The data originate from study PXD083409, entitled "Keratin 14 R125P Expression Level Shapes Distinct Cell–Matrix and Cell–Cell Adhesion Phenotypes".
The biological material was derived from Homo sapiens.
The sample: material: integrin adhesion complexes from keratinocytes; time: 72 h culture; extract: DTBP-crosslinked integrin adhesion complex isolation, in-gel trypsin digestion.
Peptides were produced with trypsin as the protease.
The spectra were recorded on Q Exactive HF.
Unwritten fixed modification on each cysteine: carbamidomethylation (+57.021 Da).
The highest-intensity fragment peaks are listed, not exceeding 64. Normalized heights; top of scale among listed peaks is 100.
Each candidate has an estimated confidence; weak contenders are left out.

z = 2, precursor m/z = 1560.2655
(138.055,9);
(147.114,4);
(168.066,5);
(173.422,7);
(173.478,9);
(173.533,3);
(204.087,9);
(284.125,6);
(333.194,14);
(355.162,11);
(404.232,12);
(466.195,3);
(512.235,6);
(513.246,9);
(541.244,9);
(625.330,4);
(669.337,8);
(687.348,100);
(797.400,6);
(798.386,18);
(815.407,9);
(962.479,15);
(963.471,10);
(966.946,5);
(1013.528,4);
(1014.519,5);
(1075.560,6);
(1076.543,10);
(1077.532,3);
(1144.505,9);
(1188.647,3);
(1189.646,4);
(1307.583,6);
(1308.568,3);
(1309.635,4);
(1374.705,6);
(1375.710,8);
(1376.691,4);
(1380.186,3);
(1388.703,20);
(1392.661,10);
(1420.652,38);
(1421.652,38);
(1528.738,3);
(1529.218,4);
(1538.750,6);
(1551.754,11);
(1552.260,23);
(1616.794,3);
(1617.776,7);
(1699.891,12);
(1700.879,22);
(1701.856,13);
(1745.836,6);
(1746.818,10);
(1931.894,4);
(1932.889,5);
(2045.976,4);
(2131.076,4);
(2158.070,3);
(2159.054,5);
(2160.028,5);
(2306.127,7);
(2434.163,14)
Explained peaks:
147.114,y1+ +K
333.194,y2+ +W
404.232,y3+ +A
687.348,y6+ +PGE
815.407,y7+ +Q
962.479,y8+ +F
1075.560,y9+ +L
1188.647,y10+ +L
1374.705,y12+ +GE
1699.891,y15+ +PVE
1144.505,b11+
1307.583,b12+ +Y
1420.652,b13+ +I
1616.794,b15+ +PV
1745.836,b16+ +E
1931.894,b18+ +GE
2158.070,b20+ +LL
669.337,y6-H2O+
797.400,y7-H2O+
798.386,y7-NH3+
1392.661,a13+
1551.754,p-NH3++
284.125,int PGE
355.162,int PGEA
512.235,int PVEGE
541.244,int PGEAW
1189.646,y10+ isotope
1375.710,y12+ isotope
1421.652,b13+ isotope
1552.260,p-NH3++ isotope
1932.889,b18+ isotope
Potential peptides:
- TQDGTAQGNRDYIPVEGELLFQPGEAWK 0.90
Modifications: none | Formula: C138H207N37O46 | Matched intensity: 64% | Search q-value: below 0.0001 | From protein: Integrin beta-4 (ITGB4, P16144) | Position in protein: 1028-1055 | Organism: Homo sapiens | Order not shown by the fragments: T1-D11, P14-V15, G17-E18, P23-E25